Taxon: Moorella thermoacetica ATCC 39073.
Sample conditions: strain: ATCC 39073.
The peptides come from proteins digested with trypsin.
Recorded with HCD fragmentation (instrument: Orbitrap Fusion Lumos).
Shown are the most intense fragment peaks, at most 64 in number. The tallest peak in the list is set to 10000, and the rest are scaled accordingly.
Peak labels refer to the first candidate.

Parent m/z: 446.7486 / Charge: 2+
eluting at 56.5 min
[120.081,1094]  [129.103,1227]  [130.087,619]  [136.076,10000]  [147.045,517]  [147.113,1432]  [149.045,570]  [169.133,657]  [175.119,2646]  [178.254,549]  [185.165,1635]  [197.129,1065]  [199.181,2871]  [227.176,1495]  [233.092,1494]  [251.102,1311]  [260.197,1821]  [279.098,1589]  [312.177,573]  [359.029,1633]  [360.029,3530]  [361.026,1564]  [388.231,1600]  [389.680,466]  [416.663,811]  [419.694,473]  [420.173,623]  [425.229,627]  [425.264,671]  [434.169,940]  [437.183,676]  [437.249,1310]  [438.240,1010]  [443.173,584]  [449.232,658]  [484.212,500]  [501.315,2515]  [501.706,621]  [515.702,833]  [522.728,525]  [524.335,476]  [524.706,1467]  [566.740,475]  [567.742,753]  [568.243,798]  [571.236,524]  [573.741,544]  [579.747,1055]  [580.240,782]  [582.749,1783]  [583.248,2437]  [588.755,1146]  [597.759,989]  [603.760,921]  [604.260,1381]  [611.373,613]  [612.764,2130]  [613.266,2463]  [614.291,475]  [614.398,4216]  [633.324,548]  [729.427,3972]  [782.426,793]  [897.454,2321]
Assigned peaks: 136.076 is imm Y, 614.398 is y(5), 729.427 is y(6), 175.119 is y(1), 501.315 is y(4), 388.231 is y(3), 279.098 is b(2), 251.102 is a(2), 438.240 is prec-NH3++
Proposed peptide: YDLLNVR 99%
PTMs: none
Calculated monoisotopic mass: 891.4814 Da
Cleavages seen: 5 of 6
Measured neutral mass: 891.483 Da
Residues whose order the peaks leave open: N5-V6
Another precursor seems to contribute: LLLVDGNSVIHR, 3+, precursor 445.93. Ions: 227.176 is b(2), 312.177 is y(2), 425.264 is y(3), 524.335 is y(4), 611.373 is b(6), 782.426 is y(7), 897.454 is y(8)